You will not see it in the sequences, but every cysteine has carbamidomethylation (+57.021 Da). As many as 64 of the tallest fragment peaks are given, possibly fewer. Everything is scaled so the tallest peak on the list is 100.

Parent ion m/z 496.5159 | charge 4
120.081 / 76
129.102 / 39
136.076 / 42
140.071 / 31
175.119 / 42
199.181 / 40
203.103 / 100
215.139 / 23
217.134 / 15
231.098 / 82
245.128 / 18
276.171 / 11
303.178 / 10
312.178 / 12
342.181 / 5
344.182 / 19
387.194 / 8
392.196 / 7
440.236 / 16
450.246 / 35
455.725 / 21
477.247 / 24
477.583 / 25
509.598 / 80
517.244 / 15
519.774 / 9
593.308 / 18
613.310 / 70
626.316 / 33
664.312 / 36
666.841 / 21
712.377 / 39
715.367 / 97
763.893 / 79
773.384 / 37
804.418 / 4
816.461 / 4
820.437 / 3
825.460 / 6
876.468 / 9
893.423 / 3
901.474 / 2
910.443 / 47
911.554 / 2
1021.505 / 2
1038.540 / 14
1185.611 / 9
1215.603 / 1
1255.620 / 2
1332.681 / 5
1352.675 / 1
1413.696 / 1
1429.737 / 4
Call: TEILPPFFKHFWQHR (0.99)
Modified residues: none; Precursor error: +1.5 ppm; Bond coverage: 13 of 14; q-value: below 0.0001; Organism: Homo sapiens
Annotated peaks: imm. F = 120.08; y1 = 175.12; a2 = 203.10; int(PF-CO) = 217.13; b2 = 231.10; int(PF) = 245.13; int(FK) = 276.17; y2 = 312.18; int(PPF) = 342.18; b3 = 344.18; y5 2+ = 387.19; int(PFF) = 392.20; y3 = 440.24; y6 2+ = 455.73; y10 3+ = 477.25; y10 3+ 13C = 477.58; y11 3+ = 509.60; y7 2+ = 519.77; y8 2+ = 593.31; y4 = 626.32; y9 2+ = 666.84; y10 2+ = 715.37; y11 2+ = 763.89; y5 = 773.38; int(PFFKHF) = 804.42; y12 2+ = 820.44; y6-NH3 = 893.42; y6 = 910.44; y7-NH3 = 1021.51; y7 = 1038.54; y8 = 1185.61; y9 = 1332.68; y10 = 1429.74

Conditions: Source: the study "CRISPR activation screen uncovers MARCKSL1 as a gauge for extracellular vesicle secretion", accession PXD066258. The origin of the sample is Homo sapiens. The study asks how cells balance plasma membrane budding and late endosome fusion in extracellular vesicle release, following up a CRISPRa screen that identified MARCKSL1 as a regulator of CD63 surface display. These runs are gel bands from TurboID proximity biotinylation pull-downs used to find MARCKSL1 interaction partners in human cells. Protease used: trypsin. The fragments were produced by HCD.